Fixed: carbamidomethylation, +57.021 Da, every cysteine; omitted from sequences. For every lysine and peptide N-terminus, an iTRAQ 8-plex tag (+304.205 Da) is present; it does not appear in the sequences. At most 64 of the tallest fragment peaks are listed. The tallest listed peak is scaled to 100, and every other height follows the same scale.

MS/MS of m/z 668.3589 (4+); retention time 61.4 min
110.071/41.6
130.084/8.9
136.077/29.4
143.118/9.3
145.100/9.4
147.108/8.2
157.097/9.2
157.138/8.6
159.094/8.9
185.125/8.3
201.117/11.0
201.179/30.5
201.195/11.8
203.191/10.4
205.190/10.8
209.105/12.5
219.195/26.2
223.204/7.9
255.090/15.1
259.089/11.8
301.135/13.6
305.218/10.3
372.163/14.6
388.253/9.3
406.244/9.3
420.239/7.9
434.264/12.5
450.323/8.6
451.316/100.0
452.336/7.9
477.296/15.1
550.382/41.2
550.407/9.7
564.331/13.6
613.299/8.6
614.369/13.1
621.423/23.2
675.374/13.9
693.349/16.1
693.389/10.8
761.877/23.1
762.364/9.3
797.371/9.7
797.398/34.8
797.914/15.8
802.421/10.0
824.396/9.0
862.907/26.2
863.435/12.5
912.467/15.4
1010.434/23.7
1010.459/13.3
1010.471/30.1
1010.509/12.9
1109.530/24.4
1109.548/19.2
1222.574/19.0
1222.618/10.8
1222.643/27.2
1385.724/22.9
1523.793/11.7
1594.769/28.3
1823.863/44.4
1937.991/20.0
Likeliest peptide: TASEMADVLYHAMVLLAVK
Probability: 99%
Chemical formula: C106[13C]14H200N28[15N]2O33S2 | Cleavages seen: 12 of 18 | Organism: Arachis hypogaea | Neutral mass: 2669.406 Da
Annotated peaks: 110.071 -> immonium H | 136.077 -> immonium Y | 209.105 -> internal HA | 372.163 -> internal YHA | 451.316 -> y1 | 477.296 -> b2 | 550.382 -> y2 | 564.331 -> b3 | 621.423 -> y3 | 675.374 -> b4-H2O | 761.877 -> b11 2+ | 797.398 -> b12 2+ | 862.907 -> b13 2+ | 912.467 -> b14 2+ | 1010.471 -> b7 | 1109.548 -> b8 | 1222.618 -> b9 | 1823.863 -> b14

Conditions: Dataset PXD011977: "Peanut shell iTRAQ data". Taxon: Arachis hypogaea. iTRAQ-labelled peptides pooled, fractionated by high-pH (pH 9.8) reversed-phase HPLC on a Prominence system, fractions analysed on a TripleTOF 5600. Conditions of this sample: run type: fraction series; material: shell; extract: high-pH reversed-phase peptide fraction; itraq channels: mixed treatment conditions. Proteins were digested with trypsin. The instrument was TripleTOF 5600.